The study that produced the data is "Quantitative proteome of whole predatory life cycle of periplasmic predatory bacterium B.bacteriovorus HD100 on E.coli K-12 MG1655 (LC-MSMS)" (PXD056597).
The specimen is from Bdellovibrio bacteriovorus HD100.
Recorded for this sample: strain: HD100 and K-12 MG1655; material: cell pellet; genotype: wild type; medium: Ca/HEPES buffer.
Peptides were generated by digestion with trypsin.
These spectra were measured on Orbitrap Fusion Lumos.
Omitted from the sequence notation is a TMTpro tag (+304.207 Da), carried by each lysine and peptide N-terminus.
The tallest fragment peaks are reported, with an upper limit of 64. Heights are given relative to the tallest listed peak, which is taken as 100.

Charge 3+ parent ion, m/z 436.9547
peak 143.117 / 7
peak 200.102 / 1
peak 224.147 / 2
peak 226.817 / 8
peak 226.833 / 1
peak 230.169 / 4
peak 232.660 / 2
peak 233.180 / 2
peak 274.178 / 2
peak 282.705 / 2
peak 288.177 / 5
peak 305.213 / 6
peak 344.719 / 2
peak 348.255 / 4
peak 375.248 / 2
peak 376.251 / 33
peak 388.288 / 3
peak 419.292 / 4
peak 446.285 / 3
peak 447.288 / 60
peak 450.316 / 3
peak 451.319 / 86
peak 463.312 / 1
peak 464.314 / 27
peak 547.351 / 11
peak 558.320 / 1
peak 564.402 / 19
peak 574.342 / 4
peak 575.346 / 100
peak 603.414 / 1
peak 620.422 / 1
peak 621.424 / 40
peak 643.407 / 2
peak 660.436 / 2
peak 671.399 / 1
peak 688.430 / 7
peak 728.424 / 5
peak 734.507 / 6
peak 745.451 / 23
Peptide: AAQLGLK (0.50) or AAQIGLK (0.50)
Mass alone cannot separate the I and L versions.
Neutral mass: 1307.842 Da
Fragment annotation (first sequence):
y1	451.319
y2	564.402
y2^2	282.705
y3	621.424
y4	734.507
b1	376.251
b2	447.288
b3	575.346
b4	688.430
b5	745.451
y3-18	603.414
b3-17	558.320
b4-17	671.399
b5-17	728.424
a1	348.255
a2	419.292
a3	547.351
a4	660.436
internal AQ	200.102
intact tag	305.213